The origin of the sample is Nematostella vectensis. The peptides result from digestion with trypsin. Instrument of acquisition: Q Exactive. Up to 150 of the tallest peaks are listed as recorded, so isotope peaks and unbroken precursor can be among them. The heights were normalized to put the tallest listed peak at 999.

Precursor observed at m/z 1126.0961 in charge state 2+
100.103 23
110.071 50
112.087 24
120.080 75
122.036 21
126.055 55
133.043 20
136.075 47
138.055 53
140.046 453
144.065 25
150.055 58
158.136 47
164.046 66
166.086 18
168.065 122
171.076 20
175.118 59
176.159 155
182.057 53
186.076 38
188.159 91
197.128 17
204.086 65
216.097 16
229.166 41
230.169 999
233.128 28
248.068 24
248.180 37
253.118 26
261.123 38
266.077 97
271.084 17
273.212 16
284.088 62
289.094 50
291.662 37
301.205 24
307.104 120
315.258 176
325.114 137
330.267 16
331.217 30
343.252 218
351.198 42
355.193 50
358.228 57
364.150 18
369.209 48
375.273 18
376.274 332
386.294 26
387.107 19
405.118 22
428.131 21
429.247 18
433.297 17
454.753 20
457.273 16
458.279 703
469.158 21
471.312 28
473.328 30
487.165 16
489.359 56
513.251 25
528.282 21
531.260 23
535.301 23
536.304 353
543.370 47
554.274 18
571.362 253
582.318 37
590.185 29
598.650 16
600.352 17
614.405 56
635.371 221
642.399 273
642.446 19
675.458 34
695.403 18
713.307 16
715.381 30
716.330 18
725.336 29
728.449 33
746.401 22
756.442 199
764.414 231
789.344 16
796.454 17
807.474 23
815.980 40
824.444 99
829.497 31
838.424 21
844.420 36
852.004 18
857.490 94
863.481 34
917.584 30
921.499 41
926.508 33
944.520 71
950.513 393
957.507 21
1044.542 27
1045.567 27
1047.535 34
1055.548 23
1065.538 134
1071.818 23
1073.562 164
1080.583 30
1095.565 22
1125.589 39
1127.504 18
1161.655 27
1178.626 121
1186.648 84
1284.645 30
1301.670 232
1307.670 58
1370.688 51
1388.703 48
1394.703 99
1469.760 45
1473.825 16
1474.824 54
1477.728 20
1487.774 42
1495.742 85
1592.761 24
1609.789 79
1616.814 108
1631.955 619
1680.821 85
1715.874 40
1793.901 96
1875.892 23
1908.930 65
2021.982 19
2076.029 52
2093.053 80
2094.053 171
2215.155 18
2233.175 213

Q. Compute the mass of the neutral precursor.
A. Applying (m/z − 1.00728) × 2 yields 2250.178 Da.

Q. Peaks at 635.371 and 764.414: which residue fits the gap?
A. Peak-to-peak difference 129.043; matches glutamate (E), residue mass 129.043.

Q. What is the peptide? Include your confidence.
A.
1. [TMT6plex]-IDLANTSEIDSVEVC[Carbamidomethyl]K[TMT6plex] [very high]

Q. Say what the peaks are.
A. 133.043: imm C(cam); 216.097: int. NT; 230.169: cleaved tag; 315.258: a1; 343.252: b1; 376.274: y1; 458.279: b2; 536.304: y2; 543.370: a3; 571.362: b3; 614.405: a4; 635.371: y3; 642.399: b4; 728.449: a5; 746.401: y4-H2O; 756.442: b5; 764.414: y4; 829.497: a6; 857.490: b6; 863.481: y5; 926.508: b7-H2O; 944.520: b7; 950.513: y6; 1045.567: a8; 1047.535: y7-H2O; 1055.548: b8-H2O; 1065.538: y7; 1073.562: b8; 1178.626: y8; 1186.648: b9; 1284.645: b10-NH3; 1301.670: b10; 1307.670: y9; 1370.688: b11-H2O; 1388.703: b11; 1394.703: y10; 1469.760: b12-H2O; 1477.728: y11-H2O; 1487.774: b12; 1495.742: y11; 1592.761: y12-NH3; 1609.789: y12; 1616.814: b13; 1680.821: y13; 1715.874: b14; 1793.901: y14; 1908.930: y15

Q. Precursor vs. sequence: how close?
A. We calculate m/z 1126.0982, so the error is -1.9 ppm.

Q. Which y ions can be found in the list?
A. y1, y2, y3, y4, y5, y6, y7, y8, y9, y10, y11, y12, y13, y14 and y15.

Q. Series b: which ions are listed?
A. b1, b2, b3, b4, b5, b6, b7, b8, b9, b10, b11, b12, b13 and b14.

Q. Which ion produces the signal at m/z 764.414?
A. That's y4 at m/z 764.414, in other words the last 4 residues (EVCK), charge 1+.